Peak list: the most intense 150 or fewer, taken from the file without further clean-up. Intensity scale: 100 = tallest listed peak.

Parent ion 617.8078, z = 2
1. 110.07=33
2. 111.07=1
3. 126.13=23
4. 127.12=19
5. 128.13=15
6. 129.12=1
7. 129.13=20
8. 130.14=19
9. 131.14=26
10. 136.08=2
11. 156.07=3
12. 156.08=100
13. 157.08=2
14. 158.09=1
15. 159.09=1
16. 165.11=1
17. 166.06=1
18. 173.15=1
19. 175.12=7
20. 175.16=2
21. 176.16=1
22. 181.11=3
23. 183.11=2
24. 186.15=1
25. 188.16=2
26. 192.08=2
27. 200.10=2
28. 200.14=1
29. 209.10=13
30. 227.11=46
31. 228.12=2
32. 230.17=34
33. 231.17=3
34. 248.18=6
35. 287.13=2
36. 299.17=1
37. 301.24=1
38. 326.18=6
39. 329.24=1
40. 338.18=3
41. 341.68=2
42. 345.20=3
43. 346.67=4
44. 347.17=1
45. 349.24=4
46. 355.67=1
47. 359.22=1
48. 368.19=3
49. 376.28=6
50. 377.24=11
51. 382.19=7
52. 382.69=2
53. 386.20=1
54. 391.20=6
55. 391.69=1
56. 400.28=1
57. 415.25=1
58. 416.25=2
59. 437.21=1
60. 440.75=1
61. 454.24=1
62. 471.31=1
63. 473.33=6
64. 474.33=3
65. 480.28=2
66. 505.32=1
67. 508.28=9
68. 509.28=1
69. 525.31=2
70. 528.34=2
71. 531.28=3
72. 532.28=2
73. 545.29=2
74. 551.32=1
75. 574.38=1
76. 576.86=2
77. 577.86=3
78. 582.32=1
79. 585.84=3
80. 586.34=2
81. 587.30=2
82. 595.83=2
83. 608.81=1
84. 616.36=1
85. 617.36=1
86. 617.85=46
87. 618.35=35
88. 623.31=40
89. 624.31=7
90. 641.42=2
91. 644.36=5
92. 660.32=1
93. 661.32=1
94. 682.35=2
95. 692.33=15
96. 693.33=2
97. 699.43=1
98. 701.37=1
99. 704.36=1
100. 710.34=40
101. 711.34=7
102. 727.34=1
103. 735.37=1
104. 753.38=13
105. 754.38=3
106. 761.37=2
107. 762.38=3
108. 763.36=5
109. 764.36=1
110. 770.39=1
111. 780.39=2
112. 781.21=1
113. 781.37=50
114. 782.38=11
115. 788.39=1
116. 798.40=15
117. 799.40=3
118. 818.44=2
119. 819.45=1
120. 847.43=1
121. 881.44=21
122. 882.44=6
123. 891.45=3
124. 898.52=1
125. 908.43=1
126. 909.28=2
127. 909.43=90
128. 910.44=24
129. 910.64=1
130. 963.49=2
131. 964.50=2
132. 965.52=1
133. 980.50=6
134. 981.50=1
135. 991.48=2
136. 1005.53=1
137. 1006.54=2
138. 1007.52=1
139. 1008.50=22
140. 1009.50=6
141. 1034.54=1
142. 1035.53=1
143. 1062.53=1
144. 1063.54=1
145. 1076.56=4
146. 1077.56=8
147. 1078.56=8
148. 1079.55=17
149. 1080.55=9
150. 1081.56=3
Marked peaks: 156.08 -> y1 | 227.11 -> y2 | 326.18 -> y3 | 454.24 -> y4 | 727.34 -> y7 | 377.24 -> b1 | 508.28 -> b2 | 623.31 -> b3 | 710.34 -> b4 | 781.37 -> b5 | 909.43 -> b6 | 1008.50 -> b7 | 1079.55 -> b8 | 209.10 -> y2-H2O | 437.21 -> y4-NH3 | 692.33 -> b4-H2O | 763.36 -> b5-H2O | 991.48 -> b7-NH3 | 349.24 -> a1 | 480.28 -> a2 | 682.35 -> a4 | 753.38 -> a5 | 881.44 -> a6 | 980.50 -> a7 | 608.81 -> precursor-H2O^2 | 200.10 -> internal-AQ | 287.13 -> internal-SAQ | 299.17 -> internal-AQV | 386.20 -> internal-SAQV | 110.07 -> H immonium | 230.17 -> cleaved tag | 126.13 -> reporter | 127.12 -> reporter | 128.13 -> reporter | 129.13 -> reporter | 130.14 -> reporter | 131.14 -> reporter | 111.07 -> H immonium 13C | 157.08 -> y1 13C | 228.12 -> y2 13C | 231.17 -> cleaved tag 13C | 509.28 -> b2 13C | 624.31 -> b3 13C | 693.33 -> b4-H2O 13C | 711.34 -> b4 13C | 754.38 -> a5 13C | 764.36 -> b5-H2O 13C | 782.38 -> b5 13C | 882.44 -> a6 13C | 910.44 -> b6 13C | 981.50 -> a7 13C | 1009.50 -> b7 13C | 1080.55 -> b8 13C | 1081.56 -> b8 13C2
Potential peptides:
* (tmt)-FMDSAQVAH [secure, 99%]
Molecular formula: C51[13C]4H84N13[15N]O16S
Monoisotopic mass: 1233.6015 Da
Explained intensity: 73%
Precursor neutral mass: 1233.601 Da
Peptide ends: one end was not made by the enzyme

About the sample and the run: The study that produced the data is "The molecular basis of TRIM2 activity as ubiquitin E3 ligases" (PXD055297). Species in the dataset: Homo sapiens and Mus musculus. Recorded for this sample: method: TMT isobaric labelling, high pH reversed-phase fractionation, nanoLC-MS/MS DDA; fraction: fraction 10. The digest was prepared with trypsin. These are HCD spectra.